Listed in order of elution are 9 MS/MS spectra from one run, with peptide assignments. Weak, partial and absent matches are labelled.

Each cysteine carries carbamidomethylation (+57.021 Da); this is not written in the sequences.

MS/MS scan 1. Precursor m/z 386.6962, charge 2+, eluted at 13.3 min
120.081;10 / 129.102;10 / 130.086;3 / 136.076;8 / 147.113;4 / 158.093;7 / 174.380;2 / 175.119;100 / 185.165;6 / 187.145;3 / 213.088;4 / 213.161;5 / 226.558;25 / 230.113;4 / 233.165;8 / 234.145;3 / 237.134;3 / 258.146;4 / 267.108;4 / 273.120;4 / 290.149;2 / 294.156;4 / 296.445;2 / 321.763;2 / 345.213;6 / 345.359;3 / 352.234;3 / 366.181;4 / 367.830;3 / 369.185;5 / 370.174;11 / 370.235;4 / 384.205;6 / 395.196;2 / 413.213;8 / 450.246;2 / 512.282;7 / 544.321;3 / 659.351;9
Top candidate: none found

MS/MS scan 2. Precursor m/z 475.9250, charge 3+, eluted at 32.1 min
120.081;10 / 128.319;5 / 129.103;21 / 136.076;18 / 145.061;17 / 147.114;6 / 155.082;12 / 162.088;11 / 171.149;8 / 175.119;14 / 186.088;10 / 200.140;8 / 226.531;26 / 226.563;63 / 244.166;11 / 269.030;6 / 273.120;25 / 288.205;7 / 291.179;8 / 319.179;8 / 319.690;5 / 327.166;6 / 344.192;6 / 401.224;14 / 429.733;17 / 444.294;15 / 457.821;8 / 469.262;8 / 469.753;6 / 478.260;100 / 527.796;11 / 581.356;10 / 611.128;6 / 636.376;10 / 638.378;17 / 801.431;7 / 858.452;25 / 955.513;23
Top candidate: GLAPFIAMFFSPK (medium)
Identified fragments:
120.081;10 (F immonium) / 128.319;5 (unknown) / 129.103;21 (y1-H2O) / 136.076;18 (unknown) / 145.061;17 (unknown) / 147.114;6 (y1) / 155.082;12 (unknown) / 162.088;11 (unknown) / 171.149;8 (unknown) / 175.119;14 (unknown) / 186.088;10 (unknown) / 200.140;8 (unknown) / 226.531;26 (unknown) / 226.563;63 (unknown) / 244.166;11 (y2) / 269.030;6 (unknown) / 273.120;25 (unknown) / 288.205;7 (unknown) / 291.179;8 (unknown) / 319.179;8 (unknown) / 319.690;5 (unknown) / 327.166;6 (unknown) / 344.192;6 (unknown) / 401.224;14 (unknown) / 429.733;17 (unknown) / 444.294;15 (unknown) / 457.821;8 (unknown) / 469.262;8 (unknown) / 469.753;6 (unknown) / 478.260;100 (y4) / 527.796;11 (unknown) / 581.356;10 (unknown) / 611.128;6 (unknown) / 636.376;10 (unknown) / 638.378;17 (unknown) / 801.431;7 (b8) / 858.452;25 (unknown) / 955.513;23 (unknown)

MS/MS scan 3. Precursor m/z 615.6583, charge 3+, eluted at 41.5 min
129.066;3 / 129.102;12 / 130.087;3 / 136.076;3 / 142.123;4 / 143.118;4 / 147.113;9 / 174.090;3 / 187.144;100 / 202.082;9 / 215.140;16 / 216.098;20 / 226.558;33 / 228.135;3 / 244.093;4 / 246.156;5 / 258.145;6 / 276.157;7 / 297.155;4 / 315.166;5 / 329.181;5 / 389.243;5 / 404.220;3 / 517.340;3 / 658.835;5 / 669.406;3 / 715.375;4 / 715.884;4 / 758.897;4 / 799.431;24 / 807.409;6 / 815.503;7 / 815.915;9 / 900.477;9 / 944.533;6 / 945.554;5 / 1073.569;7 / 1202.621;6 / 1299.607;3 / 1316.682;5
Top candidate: no reliable match

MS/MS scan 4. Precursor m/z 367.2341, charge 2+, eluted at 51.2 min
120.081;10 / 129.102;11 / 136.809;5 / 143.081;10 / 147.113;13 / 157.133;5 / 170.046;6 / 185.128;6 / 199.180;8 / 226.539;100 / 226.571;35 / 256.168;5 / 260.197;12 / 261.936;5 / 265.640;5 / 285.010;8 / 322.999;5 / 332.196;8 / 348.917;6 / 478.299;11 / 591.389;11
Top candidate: AALAFLK (low)
Identified fragments:
120.081;10 (F immonium) / 129.102;11 (y1-H2O) / 136.809;5 (unknown) / 143.081;10 (b2) / 147.113;13 (y1) / 157.133;5 (unknown) / 170.046;6 (unknown) / 185.128;6 (unknown) / 199.180;8 (unknown) / 226.539;100 (unknown) / 226.571;35 (unknown) / 256.168;5 (b3) / 260.197;12 (y2) / 261.936;5 (unknown) / 265.640;5 (unknown) / 285.010;8 (unknown) / 322.999;5 (unknown) / 332.196;8 (int LAF) / 348.917;6 (unknown) / 478.299;11 (y4) / 591.389;11 (y5)

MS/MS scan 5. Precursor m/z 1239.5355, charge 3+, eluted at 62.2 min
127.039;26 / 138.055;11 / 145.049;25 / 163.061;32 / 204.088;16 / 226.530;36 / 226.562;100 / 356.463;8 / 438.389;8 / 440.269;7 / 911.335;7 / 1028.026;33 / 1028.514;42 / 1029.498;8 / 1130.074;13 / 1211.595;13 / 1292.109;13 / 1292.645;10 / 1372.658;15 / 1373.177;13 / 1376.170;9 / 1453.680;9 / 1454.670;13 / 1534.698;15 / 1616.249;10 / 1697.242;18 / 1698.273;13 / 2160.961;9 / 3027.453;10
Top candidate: unidentified

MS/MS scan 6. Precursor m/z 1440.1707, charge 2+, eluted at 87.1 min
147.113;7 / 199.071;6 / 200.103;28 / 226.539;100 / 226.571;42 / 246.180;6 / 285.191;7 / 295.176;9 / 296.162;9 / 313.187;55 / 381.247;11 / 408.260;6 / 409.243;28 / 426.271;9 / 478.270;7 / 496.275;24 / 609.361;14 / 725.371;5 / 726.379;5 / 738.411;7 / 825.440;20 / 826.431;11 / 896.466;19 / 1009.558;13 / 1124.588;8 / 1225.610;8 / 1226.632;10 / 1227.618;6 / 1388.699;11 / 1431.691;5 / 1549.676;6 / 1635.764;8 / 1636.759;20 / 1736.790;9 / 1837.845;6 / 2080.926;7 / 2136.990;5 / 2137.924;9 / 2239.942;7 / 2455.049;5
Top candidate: unassigned
Some peaks fit a peptide that may have been co-isolated: QAILSETGGGETTSCYTDLASELSYVK/2 at m/z 1440.68, with y1 147.113, b2 200.103, y2 246.180, b3 313.187, y3 409.243, b4 426.271, y4 496.275, y5 609.361, y7 825.440, y8 896.466, y9 1009.558, y10 1124.588, y12 1388.699, y14 1635.764, y16 1837.845, y19 2080.926

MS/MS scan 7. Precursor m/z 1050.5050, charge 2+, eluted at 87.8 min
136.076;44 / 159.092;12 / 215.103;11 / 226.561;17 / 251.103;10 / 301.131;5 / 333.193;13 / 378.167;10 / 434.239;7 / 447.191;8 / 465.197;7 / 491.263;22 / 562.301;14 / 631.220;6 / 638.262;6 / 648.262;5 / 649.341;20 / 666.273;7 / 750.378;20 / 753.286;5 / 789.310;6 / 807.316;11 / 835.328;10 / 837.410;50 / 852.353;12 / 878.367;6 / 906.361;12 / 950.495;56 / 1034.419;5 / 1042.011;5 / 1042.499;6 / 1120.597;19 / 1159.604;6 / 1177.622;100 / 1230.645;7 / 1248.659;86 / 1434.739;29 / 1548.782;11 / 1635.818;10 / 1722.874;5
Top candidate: unidentified

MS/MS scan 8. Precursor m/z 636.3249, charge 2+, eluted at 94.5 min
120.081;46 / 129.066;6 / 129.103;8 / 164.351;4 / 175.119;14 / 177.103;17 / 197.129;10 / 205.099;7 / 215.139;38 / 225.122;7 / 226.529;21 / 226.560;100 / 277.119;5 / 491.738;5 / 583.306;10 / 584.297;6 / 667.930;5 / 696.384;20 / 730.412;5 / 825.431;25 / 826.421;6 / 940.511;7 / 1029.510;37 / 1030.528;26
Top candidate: no reliable match

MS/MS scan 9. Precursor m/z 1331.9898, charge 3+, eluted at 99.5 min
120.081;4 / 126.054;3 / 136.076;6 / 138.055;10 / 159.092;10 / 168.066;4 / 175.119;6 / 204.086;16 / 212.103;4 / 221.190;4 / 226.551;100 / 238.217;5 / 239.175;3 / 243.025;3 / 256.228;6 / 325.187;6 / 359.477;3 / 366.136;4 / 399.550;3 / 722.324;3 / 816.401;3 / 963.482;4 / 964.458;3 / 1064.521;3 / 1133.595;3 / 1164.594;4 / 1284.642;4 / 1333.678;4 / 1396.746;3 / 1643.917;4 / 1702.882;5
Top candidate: no confident match

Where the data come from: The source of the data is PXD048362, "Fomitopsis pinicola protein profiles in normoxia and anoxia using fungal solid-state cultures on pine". Organism of origin: Fomitopsis pinicola. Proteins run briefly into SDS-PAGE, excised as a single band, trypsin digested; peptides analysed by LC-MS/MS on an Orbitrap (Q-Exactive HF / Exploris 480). Protein cleavage by trypsin. The experiment used Orbitrap Exploris 480 as its mass spectrometer.